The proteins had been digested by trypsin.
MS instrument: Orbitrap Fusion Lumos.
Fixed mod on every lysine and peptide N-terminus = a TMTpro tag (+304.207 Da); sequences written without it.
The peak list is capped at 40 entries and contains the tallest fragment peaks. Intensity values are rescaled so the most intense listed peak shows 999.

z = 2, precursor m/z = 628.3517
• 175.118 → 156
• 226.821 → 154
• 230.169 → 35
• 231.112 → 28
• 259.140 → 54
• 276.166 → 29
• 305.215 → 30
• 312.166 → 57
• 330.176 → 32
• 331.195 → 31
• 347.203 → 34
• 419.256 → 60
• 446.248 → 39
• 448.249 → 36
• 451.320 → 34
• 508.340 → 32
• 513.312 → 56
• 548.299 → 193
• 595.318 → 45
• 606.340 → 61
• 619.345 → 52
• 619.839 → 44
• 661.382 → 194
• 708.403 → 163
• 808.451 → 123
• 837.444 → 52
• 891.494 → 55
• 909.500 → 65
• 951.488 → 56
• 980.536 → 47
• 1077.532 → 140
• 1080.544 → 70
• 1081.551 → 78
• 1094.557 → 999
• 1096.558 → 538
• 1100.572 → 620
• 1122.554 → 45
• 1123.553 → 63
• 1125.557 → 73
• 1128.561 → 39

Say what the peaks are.
y1 +R 175.12; y2 +T 276.17; y3 +A 347.20; y4 +T 448.25; y5 +F 595.32; y6 +L 708.40; y7 +E 837.44; b1 +N 419.26; b2 +E 548.30; b3 +L 661.38; b4 +F 808.45; b5 +T 909.50; b6 +A 980.54; y2-NH3 259.14; y3-NH3 330.18; b5-H2O 891.49; prec-H2O++ 619.35; prec-NH3++ 619.84; tag ion 305.22

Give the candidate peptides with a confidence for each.
NELFTATR [almost certain]

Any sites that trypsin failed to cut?
Zero missed sites.

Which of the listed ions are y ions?
y1, y2, y3, y4, y5, y6 and y7.

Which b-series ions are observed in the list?
b1, b2, b3, b4, b5 and b6.